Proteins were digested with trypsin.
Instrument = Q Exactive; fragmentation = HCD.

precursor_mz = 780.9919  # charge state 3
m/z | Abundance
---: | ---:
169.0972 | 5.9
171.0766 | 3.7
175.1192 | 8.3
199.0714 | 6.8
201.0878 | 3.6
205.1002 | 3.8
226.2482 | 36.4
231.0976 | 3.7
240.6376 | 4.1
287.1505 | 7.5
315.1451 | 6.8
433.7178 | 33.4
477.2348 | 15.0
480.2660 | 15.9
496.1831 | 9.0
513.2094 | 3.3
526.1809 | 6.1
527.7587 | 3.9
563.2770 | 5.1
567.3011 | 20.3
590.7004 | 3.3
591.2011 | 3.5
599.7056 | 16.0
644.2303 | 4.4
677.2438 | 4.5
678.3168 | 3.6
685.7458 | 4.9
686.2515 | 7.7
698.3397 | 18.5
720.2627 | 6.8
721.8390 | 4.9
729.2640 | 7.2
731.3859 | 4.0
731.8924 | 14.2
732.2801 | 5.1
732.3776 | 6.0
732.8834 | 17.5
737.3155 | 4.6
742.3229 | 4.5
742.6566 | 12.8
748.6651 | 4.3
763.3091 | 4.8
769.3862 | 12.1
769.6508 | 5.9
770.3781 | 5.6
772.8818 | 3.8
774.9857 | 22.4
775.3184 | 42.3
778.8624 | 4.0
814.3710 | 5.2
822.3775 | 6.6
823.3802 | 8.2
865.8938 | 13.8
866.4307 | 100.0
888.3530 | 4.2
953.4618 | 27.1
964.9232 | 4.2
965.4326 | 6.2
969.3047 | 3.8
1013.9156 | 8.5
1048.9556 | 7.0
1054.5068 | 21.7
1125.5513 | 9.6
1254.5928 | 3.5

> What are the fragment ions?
[(175.12, "y1 +R"), (480.27, "y4 +PAH"), (240.64, "y4^2+"), (567.30, "y5 +S"), (698.34, "y6 +M"), (769.39, "y7 +A"), (866.43, "y8 +P"), (433.72, "y8^2+"), (953.46, "y9 +S"), (477.23, "y9^2+"), (1054.51, "y10 +T"), (527.76, "y10^2+"), (1125.55, "y11 +A"), (563.28, "y11^2+"), (1254.59, "y12 +E"), (678.32, "y13^2+ +T"), (721.84, "y14^2+ +S"), (778.86, "y15^2+ +N"), (822.38, "y16^2+ +S"), (865.89, "y17^2+ +S"), (1013.92, "y19^2+ +S[+79.9663]E"), (315.15, "b2 +QW"), (964.92, "y19-H3PO4^2+"), (513.21, "b4-H3PO4"), (888.35, "b8-H3PO4"), (969.30, "b8-NH3"), (287.15, "a2"), (774.99, "precursor-H2O^3+"), (775.32, "precursor-NH3^3+"), (169.10, "internal-PA"), (201.09, "internal-EA"), (231.10, "internal-TE"), (965.43, "y19-H3PO4^2+ 13C")]

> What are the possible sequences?
QWS[+79.9663]ESSNSTEATSPAMSPAHR
Match confidence: good, 95%